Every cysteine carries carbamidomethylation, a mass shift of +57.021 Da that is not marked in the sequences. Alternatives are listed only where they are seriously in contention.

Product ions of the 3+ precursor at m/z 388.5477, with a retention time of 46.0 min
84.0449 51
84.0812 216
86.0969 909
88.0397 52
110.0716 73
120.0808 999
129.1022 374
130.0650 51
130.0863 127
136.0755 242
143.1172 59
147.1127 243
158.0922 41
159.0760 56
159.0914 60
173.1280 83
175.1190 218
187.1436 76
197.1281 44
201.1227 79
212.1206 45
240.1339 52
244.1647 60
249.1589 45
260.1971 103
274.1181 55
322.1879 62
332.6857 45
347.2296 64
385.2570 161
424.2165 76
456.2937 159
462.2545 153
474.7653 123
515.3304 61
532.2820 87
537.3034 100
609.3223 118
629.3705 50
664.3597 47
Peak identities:
y1 +K 147.1127
y2 +I 260.1971
y3 +S 347.2296
y4 +D 462.2545
y5 +F 609.3223
y1-H2O 129.1022
y1-NH3 130.0863
b2-H2O 240.1339
b4-H2O 424.2165
b5-H2O 537.3034
internal-SL-CO 173.1280
internal-SL 201.1227
imm E-H2O 84.0449
imm K-NH3 84.0812
imm L/I 86.0969
imm D 88.0397
imm F 120.0808
Candidate peptides: {"EKPSLFDSIK": "near certain, 99%"}
Calculated mass: 1162.6234 Da | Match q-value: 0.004 | Measured neutral mass: 1162.621 Da | Order taken from the database: E1-L5

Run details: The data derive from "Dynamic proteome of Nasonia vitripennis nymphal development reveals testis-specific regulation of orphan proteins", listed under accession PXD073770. The sample is from Nasonia vitripennis. Cleavage enzyme: trypsin. Data were collected on Q Exactive HF.